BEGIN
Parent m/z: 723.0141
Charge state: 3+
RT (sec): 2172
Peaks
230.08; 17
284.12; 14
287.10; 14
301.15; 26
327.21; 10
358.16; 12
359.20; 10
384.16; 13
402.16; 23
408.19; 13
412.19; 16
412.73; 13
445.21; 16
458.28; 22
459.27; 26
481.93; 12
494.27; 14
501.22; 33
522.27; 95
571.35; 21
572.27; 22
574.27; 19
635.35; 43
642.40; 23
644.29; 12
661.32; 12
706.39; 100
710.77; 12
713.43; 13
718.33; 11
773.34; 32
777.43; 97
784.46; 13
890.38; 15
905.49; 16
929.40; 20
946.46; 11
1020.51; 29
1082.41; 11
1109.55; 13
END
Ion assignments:
522.27: y4
635.35: y5 +L
706.39: y6 +A
777.43: y7 +A
905.49: y9 +GA
1020.51: y10 +D
230.08: b3 +DGG
501.22: b6 +VTA
572.27: b7 +A
773.34: b9 +NS
359.20: y3-CH4SO
458.28: y4-CH4SO
713.43: y7-CH4SO
784.46: y8-CH4SO
412.19: b5-H2O
929.40: b11-H2O
Hits:
- DGGVTAANSSSISDGAAALVM[+15.9949]TR [0.90]
PTMs: oxidation on M21 | Molecular formula: C86H147N27O36S | Precursor mass error: -0.8 ppm | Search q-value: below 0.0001 | Taxon: Caulobacter vibrioides | Neutral mass: 2166.020 Da | Residues whose order the peaks leave open: D1-G3, V4-A6, N8-S9, S10-S13, G15-A16, V20-R23

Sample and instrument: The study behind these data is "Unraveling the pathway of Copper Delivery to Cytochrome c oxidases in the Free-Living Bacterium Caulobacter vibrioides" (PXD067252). Species sampled: Caulobacter vibrioides NA1000. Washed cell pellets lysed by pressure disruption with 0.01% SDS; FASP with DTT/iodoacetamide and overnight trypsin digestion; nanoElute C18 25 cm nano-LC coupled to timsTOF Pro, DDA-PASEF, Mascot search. Conditions of this sample: strain: NA1000; material: whole cells. Cleavage enzyme: trypsin. Acquisition was done on timsTOF Pro.